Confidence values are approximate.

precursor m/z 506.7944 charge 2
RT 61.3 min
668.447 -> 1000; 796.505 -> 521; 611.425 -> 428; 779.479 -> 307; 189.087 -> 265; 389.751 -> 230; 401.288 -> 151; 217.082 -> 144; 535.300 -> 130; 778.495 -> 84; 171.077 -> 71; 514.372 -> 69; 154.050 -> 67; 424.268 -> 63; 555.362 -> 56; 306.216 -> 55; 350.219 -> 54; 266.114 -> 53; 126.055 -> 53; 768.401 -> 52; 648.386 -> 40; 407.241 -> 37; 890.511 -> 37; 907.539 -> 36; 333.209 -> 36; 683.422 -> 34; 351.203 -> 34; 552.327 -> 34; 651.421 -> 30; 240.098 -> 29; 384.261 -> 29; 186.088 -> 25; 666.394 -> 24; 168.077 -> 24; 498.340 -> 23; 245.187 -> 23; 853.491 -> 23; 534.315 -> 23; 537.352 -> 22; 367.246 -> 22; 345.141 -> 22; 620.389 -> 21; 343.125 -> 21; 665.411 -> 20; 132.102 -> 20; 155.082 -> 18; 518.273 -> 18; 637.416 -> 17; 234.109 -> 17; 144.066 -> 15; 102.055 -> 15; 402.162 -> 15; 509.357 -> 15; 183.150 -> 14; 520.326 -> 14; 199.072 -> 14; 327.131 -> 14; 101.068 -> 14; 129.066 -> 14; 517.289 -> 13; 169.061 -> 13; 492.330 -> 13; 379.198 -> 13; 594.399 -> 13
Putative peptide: SEQGPLRLI (confident, 99%)
Mods: none; Elemental formula: C44H77N13O14; Bond coverage: 7 of 8; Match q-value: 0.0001; Precursor neutral mass: 1011.574 Da
Assignments: y1 at 132.102; y2 at 245.187; y3 at 401.288; y4 at 514.372; y5 at 611.425; y5²⁺ at 306.216; y6 at 668.447; y7 at 796.505; b2 at 217.082; b3 at 345.141; b4 at 402.162; b7 at 768.401; y3-NH3 at 384.261; y5-NH3 at 594.399; y6-NH3 at 651.421; y7-NH3 at 779.479; y8-H2O at 907.539; b2-H2O at 199.072; b3-H2O at 327.131; a2 at 189.087; int. GP at 155.082; int. QG at 186.088; int. PLR at 367.246; int. GPLR at 424.268; immonium E at 102.055

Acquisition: Source species: Homo sapiens. Prep note: protease digestion skipped. Measurements were performed with Orbitrap Fusion as the instrument.